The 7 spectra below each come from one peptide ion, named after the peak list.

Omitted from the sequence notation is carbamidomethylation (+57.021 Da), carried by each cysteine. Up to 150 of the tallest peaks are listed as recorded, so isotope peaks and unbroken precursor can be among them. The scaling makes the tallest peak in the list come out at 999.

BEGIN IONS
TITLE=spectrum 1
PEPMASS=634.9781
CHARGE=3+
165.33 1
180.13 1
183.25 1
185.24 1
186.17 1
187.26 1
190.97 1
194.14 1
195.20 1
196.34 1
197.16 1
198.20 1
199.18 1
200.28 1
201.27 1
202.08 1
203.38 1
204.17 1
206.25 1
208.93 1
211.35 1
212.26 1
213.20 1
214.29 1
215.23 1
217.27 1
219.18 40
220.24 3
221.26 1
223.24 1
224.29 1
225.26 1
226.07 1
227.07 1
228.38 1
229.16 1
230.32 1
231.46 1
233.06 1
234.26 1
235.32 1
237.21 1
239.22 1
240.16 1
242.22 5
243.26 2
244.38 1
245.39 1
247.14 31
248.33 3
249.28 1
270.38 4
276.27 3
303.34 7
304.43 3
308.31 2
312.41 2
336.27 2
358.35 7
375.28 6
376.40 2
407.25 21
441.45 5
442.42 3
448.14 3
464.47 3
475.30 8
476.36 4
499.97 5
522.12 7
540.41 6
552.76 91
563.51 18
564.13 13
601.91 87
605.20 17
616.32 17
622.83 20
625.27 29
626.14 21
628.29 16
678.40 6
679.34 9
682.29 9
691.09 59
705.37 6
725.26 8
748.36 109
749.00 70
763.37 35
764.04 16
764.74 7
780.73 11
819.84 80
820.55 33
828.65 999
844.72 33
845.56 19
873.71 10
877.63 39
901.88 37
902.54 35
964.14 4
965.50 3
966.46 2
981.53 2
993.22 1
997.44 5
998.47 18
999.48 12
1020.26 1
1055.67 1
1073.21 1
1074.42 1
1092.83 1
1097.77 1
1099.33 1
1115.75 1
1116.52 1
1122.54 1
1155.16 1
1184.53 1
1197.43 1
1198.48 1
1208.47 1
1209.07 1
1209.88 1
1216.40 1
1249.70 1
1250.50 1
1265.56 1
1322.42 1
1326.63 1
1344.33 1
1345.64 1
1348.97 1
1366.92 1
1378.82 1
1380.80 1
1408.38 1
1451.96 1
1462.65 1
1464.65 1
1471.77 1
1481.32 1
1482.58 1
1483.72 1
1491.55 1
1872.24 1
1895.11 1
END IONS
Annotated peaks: 219.18 [a2], 247.14 [b2], 407.25 [b3], 601.91 [y15^3+], 625.27 [b11^2+], 691.09 [y12^2+], 748.36 [y13^2+], 763.37 [y6-18], 819.84 [y14-17^2+ or y14-18^2+], 828.65 [y14^2+], 901.88 [y15^2+]
Proposed sequence: VFCDGDNLVTQIVEHR as its M+1 isotope [0.90]
Mods: only the fixed ones
Theoretical neutral mass: 1900.9101 Da
Explained intensity: 69%
Bond coverage: 5 of 15
Protein: Bifunctional protein GlmU (glmU, B1XLT6)

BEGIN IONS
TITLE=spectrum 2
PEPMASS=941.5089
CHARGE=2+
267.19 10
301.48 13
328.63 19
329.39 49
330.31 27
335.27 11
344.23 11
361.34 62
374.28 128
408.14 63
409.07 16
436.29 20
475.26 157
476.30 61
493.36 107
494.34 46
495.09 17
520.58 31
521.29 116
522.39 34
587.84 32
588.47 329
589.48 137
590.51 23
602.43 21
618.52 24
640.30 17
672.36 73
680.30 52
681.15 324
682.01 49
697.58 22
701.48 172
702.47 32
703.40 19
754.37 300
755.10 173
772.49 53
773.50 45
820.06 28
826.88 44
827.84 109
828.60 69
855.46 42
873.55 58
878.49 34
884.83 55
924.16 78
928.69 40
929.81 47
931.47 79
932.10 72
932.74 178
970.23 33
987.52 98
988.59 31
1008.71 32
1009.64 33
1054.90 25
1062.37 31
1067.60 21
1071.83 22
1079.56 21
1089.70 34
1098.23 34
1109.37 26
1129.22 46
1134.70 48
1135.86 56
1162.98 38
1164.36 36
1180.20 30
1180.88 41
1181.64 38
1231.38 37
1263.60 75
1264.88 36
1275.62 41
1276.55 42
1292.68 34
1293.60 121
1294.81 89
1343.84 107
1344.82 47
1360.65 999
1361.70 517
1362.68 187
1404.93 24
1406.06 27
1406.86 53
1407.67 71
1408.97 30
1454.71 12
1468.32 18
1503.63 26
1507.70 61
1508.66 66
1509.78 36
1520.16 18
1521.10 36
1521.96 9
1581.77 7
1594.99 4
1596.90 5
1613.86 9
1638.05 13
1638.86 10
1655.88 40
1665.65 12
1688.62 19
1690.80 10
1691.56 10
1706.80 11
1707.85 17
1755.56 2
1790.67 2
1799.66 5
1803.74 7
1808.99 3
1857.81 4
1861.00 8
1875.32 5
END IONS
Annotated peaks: 374.28 [b3], 475.26 [y3], 476.30 [y3 13C], 493.36 [a4], 521.29 [b4], 522.39 [b4 13C], 588.47 [y4], 589.48 [y4 13C], 681.15 [y11^2+], 701.48 [y5], 702.47 [y5 13C], 754.37 [y12^2+ or y6-18], 772.49 [y6], 827.84 [y13^2+], 855.46 [y7-18], 873.55 [y7], 932.10 [precursor-18^2+], 987.52 [y8], 988.59 [y8 13C], 1134.70 [y9], 1263.60 [y10], 1275.62 [b11-18], 1276.55 [b11-17], 1293.60 [b11], 1360.65 [y11], 1361.70 [y11 13C], 1406.86 [b12], 1507.70 [y12], 1508.66 [y12 13C]
Proposed sequence: ILFFPEFNTAILNWR as its M+1 isotope [0.99]
Mods: none
Theoretical neutral mass: 1879.9985 Da
Explained intensity: 57%
Bond coverage: 11 of 14
Protein: Nitrate/nitrite transporter NrtP (nrtP, B1XLL7)

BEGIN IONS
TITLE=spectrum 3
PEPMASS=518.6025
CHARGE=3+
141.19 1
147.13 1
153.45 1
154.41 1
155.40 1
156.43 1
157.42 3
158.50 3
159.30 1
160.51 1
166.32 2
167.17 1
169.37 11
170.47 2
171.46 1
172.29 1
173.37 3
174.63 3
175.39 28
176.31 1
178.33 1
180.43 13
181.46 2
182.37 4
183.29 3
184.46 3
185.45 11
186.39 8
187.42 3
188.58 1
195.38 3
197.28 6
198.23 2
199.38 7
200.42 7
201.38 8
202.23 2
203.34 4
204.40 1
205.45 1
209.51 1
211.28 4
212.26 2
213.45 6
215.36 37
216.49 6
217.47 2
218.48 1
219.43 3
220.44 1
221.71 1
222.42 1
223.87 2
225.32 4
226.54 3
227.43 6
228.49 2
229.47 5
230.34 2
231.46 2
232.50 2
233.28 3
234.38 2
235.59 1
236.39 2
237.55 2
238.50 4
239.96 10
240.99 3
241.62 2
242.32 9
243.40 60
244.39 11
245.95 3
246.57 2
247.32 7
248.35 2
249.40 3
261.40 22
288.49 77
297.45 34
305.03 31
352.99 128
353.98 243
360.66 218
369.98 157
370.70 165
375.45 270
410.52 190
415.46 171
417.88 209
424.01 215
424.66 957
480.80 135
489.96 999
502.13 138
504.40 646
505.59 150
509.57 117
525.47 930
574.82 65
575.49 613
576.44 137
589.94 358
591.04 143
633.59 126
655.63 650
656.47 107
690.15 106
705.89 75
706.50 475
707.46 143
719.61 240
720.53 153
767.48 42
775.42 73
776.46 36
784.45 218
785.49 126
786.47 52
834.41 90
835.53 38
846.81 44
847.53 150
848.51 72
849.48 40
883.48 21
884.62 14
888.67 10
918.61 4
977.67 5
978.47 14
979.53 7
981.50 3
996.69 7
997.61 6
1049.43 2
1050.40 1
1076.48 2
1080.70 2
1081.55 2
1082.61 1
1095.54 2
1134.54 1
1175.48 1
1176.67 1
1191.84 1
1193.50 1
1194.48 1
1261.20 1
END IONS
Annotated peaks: 175.39 [y1], 353.98 [y6^2+], 360.66 [b8^2+], 375.45 [y3], 415.46 [b9-18^2+], 417.88 [y7^2+], 424.66 [b9^2+], 480.80 [b10-18^2+], 489.96 [b10^2+], 502.13 [y9^2+], 504.40 [y4], 505.59 [y4 13C], 525.47 [b11^2+], 575.49 [y5], 576.44 [y5 13C], 589.94 [b12^2+], 633.59 [b13^2+], 690.15 [b14^2+], 705.89 [y13^2+], 706.50 [y6], 707.46 [y6 13C], 719.61 [b8], 834.41 [y7], 835.53 [y7 13C], 847.53 [b9], 848.51 [b9 13C]
Proposed sequence: AAHGLTPAQMAESIR as its M+1 isotope [0.99]
Mods: none
Theoretical neutral mass: 1551.7828 Da
Explained intensity: 70%
Bond coverage: 9 of 14
Protein: 1-deoxy-D-xylulose-5-phosphate synthase (dxs, B1XKC5)

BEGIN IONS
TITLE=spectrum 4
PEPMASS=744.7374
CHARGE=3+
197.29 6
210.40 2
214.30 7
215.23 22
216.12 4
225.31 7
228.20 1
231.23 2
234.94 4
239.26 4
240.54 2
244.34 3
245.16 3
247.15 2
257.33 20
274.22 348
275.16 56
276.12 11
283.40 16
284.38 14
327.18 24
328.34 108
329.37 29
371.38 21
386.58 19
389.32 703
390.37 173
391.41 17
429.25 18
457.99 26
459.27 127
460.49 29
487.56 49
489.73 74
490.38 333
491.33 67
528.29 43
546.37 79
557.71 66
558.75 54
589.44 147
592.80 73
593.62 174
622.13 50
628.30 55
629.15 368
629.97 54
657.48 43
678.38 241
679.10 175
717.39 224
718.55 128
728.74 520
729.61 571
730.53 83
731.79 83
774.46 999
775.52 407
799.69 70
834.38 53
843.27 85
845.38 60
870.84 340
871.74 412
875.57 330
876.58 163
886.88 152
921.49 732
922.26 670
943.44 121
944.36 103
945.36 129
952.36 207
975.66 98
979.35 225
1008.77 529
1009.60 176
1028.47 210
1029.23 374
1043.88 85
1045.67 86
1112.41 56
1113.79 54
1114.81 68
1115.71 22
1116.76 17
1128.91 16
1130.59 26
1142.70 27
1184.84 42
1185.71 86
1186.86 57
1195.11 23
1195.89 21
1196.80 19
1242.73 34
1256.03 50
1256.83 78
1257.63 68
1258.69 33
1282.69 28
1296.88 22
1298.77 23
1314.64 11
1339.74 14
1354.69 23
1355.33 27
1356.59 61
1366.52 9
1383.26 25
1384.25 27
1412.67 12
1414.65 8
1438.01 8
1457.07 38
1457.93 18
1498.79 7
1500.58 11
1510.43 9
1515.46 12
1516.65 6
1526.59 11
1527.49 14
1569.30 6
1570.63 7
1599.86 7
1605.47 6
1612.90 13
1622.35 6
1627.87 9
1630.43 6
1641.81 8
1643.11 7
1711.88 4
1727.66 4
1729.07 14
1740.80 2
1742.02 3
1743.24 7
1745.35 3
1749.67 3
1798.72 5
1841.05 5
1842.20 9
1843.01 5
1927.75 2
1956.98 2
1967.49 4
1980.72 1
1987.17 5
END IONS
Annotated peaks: 215.23 [b2], 274.22 [y2], 328.34 [b3], 389.32 [y3], 390.37 [y3 13C], 459.27 [b4], 490.38 [y4], 491.33 [y4 13C], 528.29 [b5-18], 546.37 [b5], 589.44 [y5], 593.62 [b12^2+], 629.15 [b13^2+], 678.38 [b14^2+], 717.39 [y6], 718.55 [y6 13C], 728.74 [b15^2+], 774.46 [y7], 775.52 [y7 13C], 843.27 [y17^2+], 845.38 [b8], 870.84 [b18^2+], 875.57 [y8], 876.58 [y8 13C], 886.88 [y18^2+], 921.49 [b19^2+], 952.36 [y19^2+], 979.35 [b20^2+], 1008.77 [y20^2+], 1028.47 [b21^2+ or y10-17], 1045.67 [y10], 1114.81 [b11], 1115.71 [b11 13C], 1185.71 [b12], 1186.86 [b12 13C], 1256.83 [b13]
Proposed sequence: TLLMSPAMVVAAAVTGQVTDVR as its M+2 isotope [0.99]
Mods: none
Theoretical neutral mass: 2229.1861 Da
Explained intensity: 63%
Bond coverage: 15 of 21
Protein: 3-isopropylmalate dehydratase large subunit (leuC, B1XLQ6)

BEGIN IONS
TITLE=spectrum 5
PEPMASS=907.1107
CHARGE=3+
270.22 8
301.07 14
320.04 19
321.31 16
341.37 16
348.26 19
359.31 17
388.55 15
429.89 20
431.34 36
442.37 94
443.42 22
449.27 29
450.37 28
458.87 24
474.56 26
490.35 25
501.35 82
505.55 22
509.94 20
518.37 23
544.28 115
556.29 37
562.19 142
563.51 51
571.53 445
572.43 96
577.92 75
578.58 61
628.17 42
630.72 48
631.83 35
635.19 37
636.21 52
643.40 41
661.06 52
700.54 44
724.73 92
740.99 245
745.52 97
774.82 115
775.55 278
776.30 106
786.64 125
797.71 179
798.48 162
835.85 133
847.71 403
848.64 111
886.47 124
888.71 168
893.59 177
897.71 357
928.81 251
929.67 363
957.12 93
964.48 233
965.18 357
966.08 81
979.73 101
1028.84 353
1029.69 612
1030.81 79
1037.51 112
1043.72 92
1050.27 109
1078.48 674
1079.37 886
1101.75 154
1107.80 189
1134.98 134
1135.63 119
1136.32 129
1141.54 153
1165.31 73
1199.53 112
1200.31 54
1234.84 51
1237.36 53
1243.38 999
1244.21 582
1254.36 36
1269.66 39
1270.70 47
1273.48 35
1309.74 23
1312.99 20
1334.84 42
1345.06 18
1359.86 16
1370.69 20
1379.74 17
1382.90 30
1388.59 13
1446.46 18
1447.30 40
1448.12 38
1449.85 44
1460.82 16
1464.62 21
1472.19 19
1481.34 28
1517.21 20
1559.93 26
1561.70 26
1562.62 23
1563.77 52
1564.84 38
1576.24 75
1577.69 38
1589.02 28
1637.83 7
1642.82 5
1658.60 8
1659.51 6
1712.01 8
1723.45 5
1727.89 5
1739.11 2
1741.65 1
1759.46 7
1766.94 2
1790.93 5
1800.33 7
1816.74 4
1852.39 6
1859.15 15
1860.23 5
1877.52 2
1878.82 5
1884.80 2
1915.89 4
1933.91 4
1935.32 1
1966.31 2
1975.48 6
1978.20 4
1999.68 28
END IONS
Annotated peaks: 449.27 [b4], 544.28 [b5-18], 562.19 [b5], 571.53 [y9^2+], 643.40 [b6-18], 740.99 [y12^2+], 847.71 [y14^2+], 886.47 [b16^2+], 929.67 [y15^2+], 965.18 [y16^2+], 1029.69 [y17^2+], 1079.37 [y18^2+], 1135.63 [y19^2+], 1141.54 [y9], 1243.38 [y21^2+], 1464.62 [b13], 1577.69 [b14]
Proposed sequence: TMSEIVEAYVN[Deamidated]PELPPEEWKLDK as its M+1 isotope [0.85]
Mods: deamidation on N11
Theoretical neutral mass: 2717.3146 Da
Explained intensity: 39%
Bond coverage: 11 of 22
Protein: Protein translocase subunit SecA (secA, B1XL02)

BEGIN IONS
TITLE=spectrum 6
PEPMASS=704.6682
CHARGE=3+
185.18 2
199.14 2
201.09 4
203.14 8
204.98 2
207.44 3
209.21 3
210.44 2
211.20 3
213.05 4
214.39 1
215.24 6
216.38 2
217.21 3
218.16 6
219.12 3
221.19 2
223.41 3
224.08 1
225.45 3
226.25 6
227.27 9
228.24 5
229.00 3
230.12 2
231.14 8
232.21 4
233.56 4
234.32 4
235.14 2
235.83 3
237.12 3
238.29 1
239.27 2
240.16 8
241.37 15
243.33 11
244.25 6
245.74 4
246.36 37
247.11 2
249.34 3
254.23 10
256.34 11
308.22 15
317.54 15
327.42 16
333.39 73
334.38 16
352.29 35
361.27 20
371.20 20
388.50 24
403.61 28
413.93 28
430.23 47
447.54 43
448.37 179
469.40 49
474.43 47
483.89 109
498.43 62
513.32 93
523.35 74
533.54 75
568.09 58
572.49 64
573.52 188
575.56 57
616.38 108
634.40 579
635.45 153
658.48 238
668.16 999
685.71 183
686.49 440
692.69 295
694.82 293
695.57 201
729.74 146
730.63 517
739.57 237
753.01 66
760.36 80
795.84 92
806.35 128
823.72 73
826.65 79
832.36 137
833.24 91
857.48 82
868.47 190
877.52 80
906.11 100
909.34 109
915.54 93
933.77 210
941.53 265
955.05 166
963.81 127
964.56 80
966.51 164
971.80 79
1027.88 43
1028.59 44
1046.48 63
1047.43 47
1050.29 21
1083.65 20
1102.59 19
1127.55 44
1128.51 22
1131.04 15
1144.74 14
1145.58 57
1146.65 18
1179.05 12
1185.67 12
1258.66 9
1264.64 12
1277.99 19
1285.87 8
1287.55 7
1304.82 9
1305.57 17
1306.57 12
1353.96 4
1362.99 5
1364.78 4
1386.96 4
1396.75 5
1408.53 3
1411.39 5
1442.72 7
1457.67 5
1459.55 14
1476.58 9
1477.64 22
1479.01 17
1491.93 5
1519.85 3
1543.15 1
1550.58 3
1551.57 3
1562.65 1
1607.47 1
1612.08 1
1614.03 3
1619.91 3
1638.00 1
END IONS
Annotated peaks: 246.36 [y2], 333.39 [y3], 430.23 [y4-18], 448.37 [y4], 483.89 [y8^2+], 513.32 [b6], 533.54 [y9^2+], 572.49 [a7], 573.52 [b12^2+], 616.38 [y5-18], 634.40 [y5], 635.45 [y5 13C], 694.82 [b14-18^2+], 730.63 [b15-18^2+], 739.57 [b15^2+], 806.35 [y7], 823.72 [b16-18^2+], 832.36 [b16^2+], 915.54 [b10], 933.77 [b18^2+], 955.05 [y18-18^2+], 963.81 [y18^2+], 966.51 [y8], 1028.59 [b11-18], 1046.48 [b11], 1047.43 [b11 13C], 1145.58 [b12], 1146.65 [b12 13C], 1477.64 [b15]
Proposed sequence: IAASGLSVSEMVCTAWDSAR as its M+1 isotope [0.99]
Mods: only the fixed ones
Theoretical neutral mass: 2109.9823 Da
Explained intensity: 45%
Bond coverage: 10 of 19
Protein: Catalase-peroxidase (katG, B1XK45)

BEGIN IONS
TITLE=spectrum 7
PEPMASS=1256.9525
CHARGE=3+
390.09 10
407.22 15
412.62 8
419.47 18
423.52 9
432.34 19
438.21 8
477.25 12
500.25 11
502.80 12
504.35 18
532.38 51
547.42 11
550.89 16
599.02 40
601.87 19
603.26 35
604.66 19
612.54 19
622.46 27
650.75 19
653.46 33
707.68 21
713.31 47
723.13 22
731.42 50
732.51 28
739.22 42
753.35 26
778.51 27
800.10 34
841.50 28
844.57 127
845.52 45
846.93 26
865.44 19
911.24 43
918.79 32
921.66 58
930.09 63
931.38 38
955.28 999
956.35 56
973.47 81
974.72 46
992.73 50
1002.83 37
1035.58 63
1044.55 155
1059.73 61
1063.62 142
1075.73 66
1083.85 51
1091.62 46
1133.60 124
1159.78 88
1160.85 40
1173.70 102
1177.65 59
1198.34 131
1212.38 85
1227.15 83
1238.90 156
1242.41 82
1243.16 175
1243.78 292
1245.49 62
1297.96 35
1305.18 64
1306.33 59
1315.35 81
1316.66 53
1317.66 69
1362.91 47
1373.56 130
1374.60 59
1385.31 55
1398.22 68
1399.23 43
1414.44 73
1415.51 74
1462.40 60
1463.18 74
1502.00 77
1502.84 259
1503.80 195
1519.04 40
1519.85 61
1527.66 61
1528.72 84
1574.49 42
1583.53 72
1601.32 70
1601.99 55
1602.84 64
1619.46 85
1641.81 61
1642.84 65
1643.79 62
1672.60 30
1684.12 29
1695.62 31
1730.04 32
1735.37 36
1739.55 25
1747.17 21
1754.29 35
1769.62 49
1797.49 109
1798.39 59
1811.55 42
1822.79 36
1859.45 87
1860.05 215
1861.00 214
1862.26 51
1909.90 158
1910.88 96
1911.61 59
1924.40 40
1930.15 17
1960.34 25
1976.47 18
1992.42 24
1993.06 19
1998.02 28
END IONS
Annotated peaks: 532.38 [y4], 731.42 [y6], 732.51 [y6 13C], 844.57 [y7], 845.52 [y7 13C], 955.28 [y17^2+], 973.47 [y8], 1044.55 [y9], 1063.62 [y19^2+], 1133.60 [b23^2+], 1159.78 [b12], 1160.85 [b12 13C], 1173.70 [y10], 1177.65 [y21^2+], 1198.34 [b24^2+], 1227.15 [y22^2+], 1243.78 [y11-17], 1362.91 [b27^2+], 1373.56 [y12], 1374.60 [y12 13C], 1502.84 [y13], 1503.80 [y13 13C], 1583.53 [b31^2+], 1601.99 [y14], 1602.84 [y14 13C], 1797.49 [b35^2+], 1860.05 [b19], 1861.00 [b19 13C]
Proposed sequence: ITTYGESHGGGVGVVIDGCPPLVEISEAEIQAELDR as its M+1 isotope [0.99]
Mods: only the fixed ones
Theoretical neutral mass: 3766.8360 Da
Explained intensity: 47%
Bond coverage: 16 of 35
Protein: Chorismate synthase (aroC, B1XIM6)

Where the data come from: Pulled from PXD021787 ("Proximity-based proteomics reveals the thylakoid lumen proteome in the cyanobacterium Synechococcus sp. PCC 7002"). The study's record names Synechococcus sp. and Picosynechococcus sp. PCC 7002. Protease used: trypsin. Acquisition instrument: Q Exactive HF-X. Fragment masses are of low resolution, good to about 0.5 m/z.